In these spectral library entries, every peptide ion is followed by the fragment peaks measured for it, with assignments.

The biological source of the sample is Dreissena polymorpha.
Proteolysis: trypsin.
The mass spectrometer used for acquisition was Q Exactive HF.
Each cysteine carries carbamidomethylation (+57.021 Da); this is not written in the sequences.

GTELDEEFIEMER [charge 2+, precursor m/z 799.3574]
110.072 : 29
113.071 : 13
120.081 : 37 Imm-F
127.086 : 21
129.102 : 45
130.086 : 16
131.082 : 16 a2
136.075 : 26
141.066 : 68 b2-H2O
147.113 : 12
159.077 : 25 b2
171.113 : 6
175.089 : 6
175.120 : 48 y1
183.112 : 5
183.150 : 7
185.092 : 17
187.144 : 5
197.129 : 17
201.123 : 7 internal-LD-CO
203.102 : 5
205.097 : 7
212.752 : 30
213.088 : 5
215.140 : 17 internal-EL-CO
225.123 : 8 internal-EL-H2O
229.118 : 13 internal-LD
240.135 : 5
242.113 : 15
243.133 : 15 internal-EL
245.076 : 14 internal-DE
269.123 : 5
270.108 : 81 b3-H2O
283.139 : 5
288.118 : 30 b3
288.200 : 5
294.149 : 6
298.174 : 6
301.114 : 5
304.162 : 8 y2
340.150 : 6 internal-ELD-H2O
358.160 : 5 internal-ELD
374.116 : 7
381.182 : 5
383.193 : 5 b4-H2O
385.132 : 5
414.234 : 20
435.200 : 34 y3
441.202 : 4
478.232 : 39
559.266 : 5
564.243 : 40 y4
677.328 : 43 y5
824.395 : 66 y6
891.473 : 5
953.437 : 51 y7
976.451 : 4
1033.498 : 5
1064.467 : 7 y8-H2O
1065.492 : 5
1082.486 : 53 y8
1083.476 : 33
1197.509 : 100 y9
1310.592 : 43 y10
Assignment confidence: 99%